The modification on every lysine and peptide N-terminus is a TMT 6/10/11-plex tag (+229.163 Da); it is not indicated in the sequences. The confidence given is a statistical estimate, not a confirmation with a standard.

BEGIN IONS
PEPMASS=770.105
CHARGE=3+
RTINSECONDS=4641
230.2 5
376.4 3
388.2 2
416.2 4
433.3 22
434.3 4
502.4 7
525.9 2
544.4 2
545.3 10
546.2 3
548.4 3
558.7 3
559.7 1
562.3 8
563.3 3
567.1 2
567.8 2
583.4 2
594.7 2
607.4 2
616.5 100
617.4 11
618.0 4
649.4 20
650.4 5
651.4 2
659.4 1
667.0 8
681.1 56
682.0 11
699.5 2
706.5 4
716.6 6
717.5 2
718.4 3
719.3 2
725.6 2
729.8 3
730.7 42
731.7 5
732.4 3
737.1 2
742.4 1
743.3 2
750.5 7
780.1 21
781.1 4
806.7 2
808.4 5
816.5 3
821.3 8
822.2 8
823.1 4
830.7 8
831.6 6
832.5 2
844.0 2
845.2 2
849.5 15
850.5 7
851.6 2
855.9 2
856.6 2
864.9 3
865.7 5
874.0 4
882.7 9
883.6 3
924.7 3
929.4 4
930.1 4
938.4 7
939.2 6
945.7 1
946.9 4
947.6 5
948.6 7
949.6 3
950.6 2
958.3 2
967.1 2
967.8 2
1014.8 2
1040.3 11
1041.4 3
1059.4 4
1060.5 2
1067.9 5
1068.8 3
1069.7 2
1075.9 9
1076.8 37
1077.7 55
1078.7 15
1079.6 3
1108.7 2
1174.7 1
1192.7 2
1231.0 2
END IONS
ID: WETKLDEVVTSEGK [0.99]
PTMs: only the fixed ones
Elemental formula: C95[13C]12H173N20[15N]3O32
Theoretical neutral mass: 2307.2931 Da
Backbone bonds with an ion: 8 of 13
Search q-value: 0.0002
Neutral mass: 2307.293 Da
Order not fixed by the main ion series: W1-E2, T3-D6, G13-K14
Fragment annotation: 433.3 y2, 434.3 y2 isotope, 545.3 b2, 546.2 b2 isotope, 562.3 y3, 563.3 y3 isotope, 616.5 b6^2, 649.4 y4, 650.4 y4 isotope, 681.1 b7^2, 730.7 b8^2, 750.5 y5, 780.1 b9^2, 830.7 b10^2, 849.5 y6, 850.5 y6 isotope, 882.7 y12^2, 948.6 y7, 949.6 y7 isotope, 1077.7 y8, 1078.7 y8 isotope

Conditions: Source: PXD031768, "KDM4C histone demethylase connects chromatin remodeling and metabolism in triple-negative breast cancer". The biological material was derived from Homo sapiens. Sample conditions: extract: KDM4C chromatin immunoprecipitation (RIME). Digestion protease: trypsin. The mass spectrometer used was LTQ Orbitrap Velos, with CID as the fragmentation method. The fragment scans are low resolution (about ±0.5 m/z).